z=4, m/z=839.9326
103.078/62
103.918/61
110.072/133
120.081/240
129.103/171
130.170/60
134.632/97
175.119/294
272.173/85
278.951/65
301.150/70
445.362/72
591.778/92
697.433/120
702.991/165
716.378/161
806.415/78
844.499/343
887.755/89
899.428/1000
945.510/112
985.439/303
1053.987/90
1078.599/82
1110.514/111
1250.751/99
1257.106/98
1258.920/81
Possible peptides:
  KGDLVAIFPPVLHGDPEIFEAPEEFRYDR (strong, 90%)
Mods: none
Chemical formula: C156H230N38O45
Precursor mass error: +4.0 ppm
Backbone bonds with an ion: 9 of 28
Protein: Cytochrome P450 7B1 (CYP7B1, O75881)
Interpreted peaks:
* 899.428 = y14++
* 844.499 = b8+
* 985.439 = y16++
* 175.119 = y1+
* 120.081 = imm. F
* 702.991 = y17+++
* 110.072 = imm. H
* 697.433 = b7+
* 1110.514 = y18++
* 1250.751 = b12+
* 1257.106 = y21++
* 591.778 = y9++
* 1053.987 = y17++
* 301.150 = b3+

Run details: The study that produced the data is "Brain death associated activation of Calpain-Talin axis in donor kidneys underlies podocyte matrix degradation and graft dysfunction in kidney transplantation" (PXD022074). organism=Homo sapiens. Experimental condition: run type: fraction series; material: kidney cortex biopsy, pooled; fraction: gel slice 13. Enzyme used for proteolysis: trypsin. For these measurements the instrument was Q Exactive HF.